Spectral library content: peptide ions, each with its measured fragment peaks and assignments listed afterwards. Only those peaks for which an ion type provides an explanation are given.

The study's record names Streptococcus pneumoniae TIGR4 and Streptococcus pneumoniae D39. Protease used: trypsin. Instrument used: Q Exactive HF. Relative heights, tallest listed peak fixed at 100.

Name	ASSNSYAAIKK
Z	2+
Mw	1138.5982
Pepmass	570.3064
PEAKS
mz 84.081 intensity 40 imm(K-NH3)
mz 86.098 intensity 17 imm(L/I)
mz 129.103 intensity 100 y1-H2O
mz 131.082 intensity 46 a2
mz 147.113 intensity 39 y1
mz 159.077 intensity 41 b2
mz 202.083 intensity 31 int(SN)
mz 228.099 intensity 23 b3-H2O
mz 242.186 intensity 21 int(IK)
mz 275.206 intensity 50 y2
mz 388.289 intensity 22 y3
mz 459.326 intensity 48 y4
mz 530.362 intensity 33 y5
mz 780.455 intensity 29 y7
mz 981.532 intensity 21 y9
Match probability: 0.99